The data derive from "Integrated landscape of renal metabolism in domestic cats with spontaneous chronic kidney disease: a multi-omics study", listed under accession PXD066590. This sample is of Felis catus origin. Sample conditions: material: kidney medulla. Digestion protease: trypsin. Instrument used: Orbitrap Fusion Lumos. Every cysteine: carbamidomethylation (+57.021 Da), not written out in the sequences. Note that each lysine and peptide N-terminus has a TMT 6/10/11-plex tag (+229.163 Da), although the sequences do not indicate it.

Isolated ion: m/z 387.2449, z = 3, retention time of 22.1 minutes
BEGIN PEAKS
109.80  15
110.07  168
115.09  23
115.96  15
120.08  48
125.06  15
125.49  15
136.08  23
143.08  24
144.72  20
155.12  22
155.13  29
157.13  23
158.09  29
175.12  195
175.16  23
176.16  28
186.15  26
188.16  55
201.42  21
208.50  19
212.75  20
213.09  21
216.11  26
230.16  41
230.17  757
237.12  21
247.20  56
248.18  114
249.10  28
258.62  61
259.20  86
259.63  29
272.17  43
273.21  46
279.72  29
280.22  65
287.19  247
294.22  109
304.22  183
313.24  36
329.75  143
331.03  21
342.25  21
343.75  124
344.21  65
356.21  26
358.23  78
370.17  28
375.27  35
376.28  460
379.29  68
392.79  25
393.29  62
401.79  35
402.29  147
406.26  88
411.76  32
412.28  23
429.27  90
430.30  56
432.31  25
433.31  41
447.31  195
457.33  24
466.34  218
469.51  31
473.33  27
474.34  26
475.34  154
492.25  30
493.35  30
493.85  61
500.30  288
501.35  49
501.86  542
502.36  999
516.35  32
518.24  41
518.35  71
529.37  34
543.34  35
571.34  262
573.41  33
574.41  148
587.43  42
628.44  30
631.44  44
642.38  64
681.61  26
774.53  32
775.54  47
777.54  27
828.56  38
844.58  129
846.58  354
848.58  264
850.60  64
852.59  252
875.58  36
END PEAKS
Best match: GAAAAAAAK (99%)
Modifications: only the fixed ones | Molecular formula: C45[13C]8H92N12[15N]2O14 | Monoisotopic mass: 1158.7127 Da | Mass error: +0.2 ppm | Share of listed intensity explained: 28% | Backbone bonds with an ion: 8 of 8 | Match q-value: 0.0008
Fragment matches:
mz,ion
376.28,y1
447.31,y2
518.35,y3
287.19,b1
358.23,b2
429.27,b3
500.30,b4
571.34,b5
642.38,b6
259.20,a1
543.34,a5
230.17,intact tag